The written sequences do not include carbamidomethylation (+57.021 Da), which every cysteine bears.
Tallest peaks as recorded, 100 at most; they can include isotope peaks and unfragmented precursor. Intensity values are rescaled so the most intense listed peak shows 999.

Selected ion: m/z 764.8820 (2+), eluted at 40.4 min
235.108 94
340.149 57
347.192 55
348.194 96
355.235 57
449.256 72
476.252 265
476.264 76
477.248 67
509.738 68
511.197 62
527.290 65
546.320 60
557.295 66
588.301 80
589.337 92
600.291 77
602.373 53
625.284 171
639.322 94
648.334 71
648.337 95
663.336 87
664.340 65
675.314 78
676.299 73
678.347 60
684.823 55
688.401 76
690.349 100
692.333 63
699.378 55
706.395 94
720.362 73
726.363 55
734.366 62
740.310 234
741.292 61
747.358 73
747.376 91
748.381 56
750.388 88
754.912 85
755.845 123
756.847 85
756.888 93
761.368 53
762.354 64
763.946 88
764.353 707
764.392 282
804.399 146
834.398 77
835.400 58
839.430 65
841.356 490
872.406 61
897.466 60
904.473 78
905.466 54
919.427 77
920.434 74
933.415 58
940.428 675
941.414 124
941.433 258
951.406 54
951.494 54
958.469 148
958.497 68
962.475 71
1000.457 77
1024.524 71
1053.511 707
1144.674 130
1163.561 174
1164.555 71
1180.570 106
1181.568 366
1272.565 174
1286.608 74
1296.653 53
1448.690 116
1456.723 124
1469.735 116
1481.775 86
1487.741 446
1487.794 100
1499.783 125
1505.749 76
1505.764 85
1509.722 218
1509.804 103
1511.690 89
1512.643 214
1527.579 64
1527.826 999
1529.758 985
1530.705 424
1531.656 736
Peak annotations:
235.108 → b2
347.192 → y3
348.194 → b3
355.235 → int IQI
476.252 → b4
589.337 → b5
625.284 → y5
639.322 → y11-NH3^2
688.401 → b6
740.310 → y6
841.356 → y7
904.473 → b8
940.428 → y8
941.433 → y8+i
1053.511 → y9
1163.561 → y10-H2O
1164.555 → y10-H2O+i
1181.568 → y10
Candidates, best first:
1. YAIQIVTDYDAEK (99%)
Chemical formula: C69H105N15O24
Calculated mass: 1527.7457 Da
Precursor error: +2.5 ppm
Explained intensity: 27%
Bond coverage: 8 of 12
Observed mass: 1527.749 Da

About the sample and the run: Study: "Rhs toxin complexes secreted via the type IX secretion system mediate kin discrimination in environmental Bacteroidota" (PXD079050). Sampled organism(s): Chryseobacterium nematophagum. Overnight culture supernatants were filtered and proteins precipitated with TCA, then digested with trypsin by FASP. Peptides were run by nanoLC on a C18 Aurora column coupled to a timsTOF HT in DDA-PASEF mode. Sample conditions: material: culture supernatant (secreted proteins); time: overnight culture; extract: TCA precipitation. The digestion used trypsin. The peptides were measured on timsTOF HT.